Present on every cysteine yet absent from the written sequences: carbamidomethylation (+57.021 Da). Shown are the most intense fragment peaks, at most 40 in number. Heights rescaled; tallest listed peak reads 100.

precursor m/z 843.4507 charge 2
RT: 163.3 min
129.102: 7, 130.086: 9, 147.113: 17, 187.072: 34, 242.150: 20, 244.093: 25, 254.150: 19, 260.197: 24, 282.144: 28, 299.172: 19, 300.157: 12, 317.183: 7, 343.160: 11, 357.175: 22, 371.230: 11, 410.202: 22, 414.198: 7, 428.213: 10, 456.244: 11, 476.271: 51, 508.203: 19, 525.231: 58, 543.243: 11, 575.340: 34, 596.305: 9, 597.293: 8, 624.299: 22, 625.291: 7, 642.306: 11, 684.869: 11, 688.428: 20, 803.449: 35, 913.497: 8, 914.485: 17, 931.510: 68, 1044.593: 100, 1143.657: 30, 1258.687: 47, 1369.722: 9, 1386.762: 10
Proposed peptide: EGLQDVIQDIVSEIK
Confidence in the match: 0.99
Close rivals: none in contention
Backbone bonds with an ion: 12 of 14
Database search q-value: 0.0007
From protein: Vitellogenin (NEMVEDRAFT_v1g205229, A7S177)
Cleavage: one end was not made by the enzyme
Order not shown by the fragments: E1-G2, S12-E13
Peak annotations: 129.102: y1-18, 130.086: y1-17, 147.113: y1, 187.072: b2, 242.150: internal-LQ, 244.093: internal-QD, 260.197: y2, 282.144: b3-18, 299.172: internal-GLQ, 300.157: b3, 343.160: internal-QDV, 357.175: internal-LQD, 371.230: y3-18, 410.202: b4-18, 414.198: internal-GLQD, 428.213: b4, 456.244: internal-LQDV, 476.271: y4, 525.231: b5-18, 543.243: b5, 575.340: y5, 624.299: b6-18, 642.306: b6, 684.869: y12-18(2+), 688.428: y6, 803.449: y7, 913.497: y8-18, 914.485: y8-17, 931.510: y8, 1044.593: y9, 1143.657: y10, 1258.687: y11, 1369.722: y12-17

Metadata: Sample source (organism): Nematostella vectensis. The digestion used trypsin. Note that the data were acquired on Q Exactive with HCD fragmentation.